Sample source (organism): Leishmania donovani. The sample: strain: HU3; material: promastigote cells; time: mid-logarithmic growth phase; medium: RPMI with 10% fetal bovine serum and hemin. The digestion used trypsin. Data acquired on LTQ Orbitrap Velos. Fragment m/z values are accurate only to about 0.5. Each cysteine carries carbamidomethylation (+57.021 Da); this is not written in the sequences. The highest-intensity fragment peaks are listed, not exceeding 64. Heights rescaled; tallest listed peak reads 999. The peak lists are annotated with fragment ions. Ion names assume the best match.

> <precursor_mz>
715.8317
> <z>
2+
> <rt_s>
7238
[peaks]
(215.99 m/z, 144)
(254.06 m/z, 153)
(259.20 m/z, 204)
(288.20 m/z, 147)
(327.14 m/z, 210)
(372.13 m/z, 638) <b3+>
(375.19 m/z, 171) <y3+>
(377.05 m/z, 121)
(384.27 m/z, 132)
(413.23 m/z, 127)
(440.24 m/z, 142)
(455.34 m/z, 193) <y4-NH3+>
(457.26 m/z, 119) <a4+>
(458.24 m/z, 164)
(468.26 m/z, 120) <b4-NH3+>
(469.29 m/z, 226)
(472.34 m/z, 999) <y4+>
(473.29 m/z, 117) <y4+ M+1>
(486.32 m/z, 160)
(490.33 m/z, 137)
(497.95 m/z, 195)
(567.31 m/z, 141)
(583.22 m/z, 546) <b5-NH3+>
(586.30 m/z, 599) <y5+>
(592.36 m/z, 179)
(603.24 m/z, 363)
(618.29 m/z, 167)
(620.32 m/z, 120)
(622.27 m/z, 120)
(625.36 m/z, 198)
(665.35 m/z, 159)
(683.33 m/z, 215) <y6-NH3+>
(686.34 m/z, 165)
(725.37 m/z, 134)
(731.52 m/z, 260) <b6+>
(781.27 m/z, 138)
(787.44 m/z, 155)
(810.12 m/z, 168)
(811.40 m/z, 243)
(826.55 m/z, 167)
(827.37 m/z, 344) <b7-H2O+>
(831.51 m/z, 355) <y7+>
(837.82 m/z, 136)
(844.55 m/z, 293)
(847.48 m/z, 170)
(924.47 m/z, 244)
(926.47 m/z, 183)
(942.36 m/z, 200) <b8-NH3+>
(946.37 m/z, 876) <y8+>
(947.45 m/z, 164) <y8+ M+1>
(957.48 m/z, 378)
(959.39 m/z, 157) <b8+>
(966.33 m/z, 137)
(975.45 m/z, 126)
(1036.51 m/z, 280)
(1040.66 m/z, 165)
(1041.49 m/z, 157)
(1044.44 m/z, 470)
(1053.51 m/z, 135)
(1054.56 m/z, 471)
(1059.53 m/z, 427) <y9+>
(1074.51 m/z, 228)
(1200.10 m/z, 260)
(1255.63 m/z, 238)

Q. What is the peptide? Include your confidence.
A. ANWLDMNNPAER
Confidence: 99%
Could also be: none found

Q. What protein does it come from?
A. Glutathionylspermidine synthase preATP-grasp family protein (CGC21_30530, E9BJA7), residues 232 to 243 (other genes whose proteins hold it: 2).

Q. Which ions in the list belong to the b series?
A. b3, b6 and b8.

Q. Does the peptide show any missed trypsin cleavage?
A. There are none.